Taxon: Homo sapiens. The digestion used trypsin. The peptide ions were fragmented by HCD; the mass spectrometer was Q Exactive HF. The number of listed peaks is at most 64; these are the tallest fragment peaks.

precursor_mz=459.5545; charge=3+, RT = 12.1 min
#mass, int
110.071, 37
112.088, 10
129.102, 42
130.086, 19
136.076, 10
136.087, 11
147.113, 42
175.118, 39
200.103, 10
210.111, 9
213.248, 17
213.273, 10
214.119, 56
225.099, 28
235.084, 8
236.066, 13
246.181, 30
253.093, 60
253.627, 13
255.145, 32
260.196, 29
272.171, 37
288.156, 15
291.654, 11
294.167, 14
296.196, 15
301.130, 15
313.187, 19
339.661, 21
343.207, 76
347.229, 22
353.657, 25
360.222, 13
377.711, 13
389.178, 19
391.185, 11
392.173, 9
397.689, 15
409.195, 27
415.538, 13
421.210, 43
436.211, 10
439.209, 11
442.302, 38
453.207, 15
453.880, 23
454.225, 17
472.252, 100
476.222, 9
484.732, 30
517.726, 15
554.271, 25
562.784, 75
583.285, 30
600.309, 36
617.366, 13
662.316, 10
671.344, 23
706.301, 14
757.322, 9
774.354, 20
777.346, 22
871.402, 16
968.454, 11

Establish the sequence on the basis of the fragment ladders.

With a charge of 3+, the precursor at m/z 459.5545 amounts to 1375.642 Da as a neutral molecule.

The y series is read from the C-terminus and starts from water plus a proton (19.018):
y1 175.118: +156.100 = R
y2 272.171: +97.053 = P
y3 343.207: +71.036 = A
y4 472.252: +129.045 = E
y5 600.309: +128.057 = Q
y6 671.344: +71.035 = A
y7 774.354: +103.010 = C
y8 871.402: +97.048 = P
y9 968.454: +97.052 = P
Delta (MH+ - last y): 408.19 = an open gap

Here is the b series, read from the N-terminus and starting from a proton (1.007):
b2 253.093: +252.086 = a gap that could be D + H
b3 409.195: +156.102 = R
b ion 706.301: +297.106 = a gap that could be C(+57.02) + H
b ion 777.346: +71.045 = A

The steps fix [gap 252.086]RPPCAQEAPR, where a mass stands for residues that they leave open.

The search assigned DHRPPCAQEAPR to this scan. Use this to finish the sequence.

The gap of 252.086 is DH, calculated 252.086.
The peptide's calculated mass is 1375.642 Da.

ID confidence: 99%
Identified fragments: 472.252 -> y(4), 343.207 -> y(3), 562.784 -> y(10)++, 253.093 -> b(2), 421.210 -> y(11)+++, 175.118 -> y(1), 110.071 -> immonium H, 272.171 -> y(2), 600.309 -> y(5), 255.145 -> y(2)-NH3, 583.285 -> y(5)-NH3, 484.732 -> y(9)++, 225.099 -> a(2), 409.195 -> b(3), 353.657 -> b(6)++, 554.271 -> y(10)-NH3++, 453.880 -> precursor-NH3+++, 671.344 -> y(6), 777.346 -> b(7), 774.354 -> y(7), 389.178 -> b(7)++, 454.225 -> int. RPPC, 871.402 -> y(8), 453.207 -> b(8)++, 517.726 -> b(9)++, 706.301 -> b(6), 294.167 -> int. HR, 253.627 -> b(4)++, 968.454 -> y(9), 391.185 -> b(3)-H2O, 291.654 -> y(5)-H2O++, 112.088 -> immonium R-NH3, 200.103 -> int. AQ, 436.211 -> y(8)++, 757.322 -> y(7)-NH3, 392.173 -> b(3)-NH3, 476.222 -> y(9)-NH3++, 235.084 -> b(2)-H2O